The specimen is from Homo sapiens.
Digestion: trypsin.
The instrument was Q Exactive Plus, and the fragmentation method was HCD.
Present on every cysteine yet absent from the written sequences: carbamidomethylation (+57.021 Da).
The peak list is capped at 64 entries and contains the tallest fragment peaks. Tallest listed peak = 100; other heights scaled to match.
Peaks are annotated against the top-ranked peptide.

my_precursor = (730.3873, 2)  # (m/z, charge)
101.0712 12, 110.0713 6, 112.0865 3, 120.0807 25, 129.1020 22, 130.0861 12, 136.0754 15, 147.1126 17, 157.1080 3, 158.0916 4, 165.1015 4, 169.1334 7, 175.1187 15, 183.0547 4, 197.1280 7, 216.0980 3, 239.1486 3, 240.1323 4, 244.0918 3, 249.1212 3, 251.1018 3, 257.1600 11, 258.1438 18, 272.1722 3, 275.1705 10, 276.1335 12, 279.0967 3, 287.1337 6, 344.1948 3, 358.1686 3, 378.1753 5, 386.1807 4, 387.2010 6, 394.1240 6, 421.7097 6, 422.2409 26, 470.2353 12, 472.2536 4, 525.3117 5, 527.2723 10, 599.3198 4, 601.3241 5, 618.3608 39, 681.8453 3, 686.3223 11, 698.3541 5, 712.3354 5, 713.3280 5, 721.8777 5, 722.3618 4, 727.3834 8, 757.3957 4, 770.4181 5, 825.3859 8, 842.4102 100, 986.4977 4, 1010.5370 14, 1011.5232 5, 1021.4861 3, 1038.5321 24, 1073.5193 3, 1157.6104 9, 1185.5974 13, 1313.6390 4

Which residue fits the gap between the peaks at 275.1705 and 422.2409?
A gap of 147.0704 fits phenylalanine (F), residue mass 147.0684.

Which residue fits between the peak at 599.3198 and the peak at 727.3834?
With a residue mass of 128.0586, glutamine (Q) matches the gap of 128.0636.

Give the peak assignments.
147.1126 [y1 +K] | 275.1705 [y2 +Q] | 422.2409 [y3 +F] | 618.3608 [y5 +PV] | 599.3198 [b6] | 727.3834 [b7 +Q] | 842.4102 [b8 +D] | 421.7097 [b8 2+] | 470.2353 [b9 2+ +P] | 1038.5321 [b10 +V] | 1185.5974 [b11 +F] | 129.1020 [y1-H2O] | 130.0861 [y1-NH3] | 257.1600 [y2-H2O] | 258.1438 [y2-NH3] | 825.3859 [b8-NH3] | 1010.5370 [a10] | 1157.6104 [a11] | 721.8777 [prec-NH3 2+] | 169.1334 [internal PV-CO] | 197.1280 [internal PV] | 216.0980 [internal QD-CO] | 244.0918 [internal QD] | 276.1335 [internal FQ] | 344.1948 [internal PVF] | 472.2536 [internal PVFQ] | 101.0712 [Q immonium] | 112.0865 [R-NH3 immonium] | 120.0807 [F immonium]

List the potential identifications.
1. RAQATAQDPVFQK (0.99)

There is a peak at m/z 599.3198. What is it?
Peak at m/z 599.3198, assigned b6: the first 6 residues (RAQATA), charge 1+.

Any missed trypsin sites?
1 altogether: after R1.

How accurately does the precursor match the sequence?
The deviation from the calculated m/z of 730.3862 is +1.5 ppm.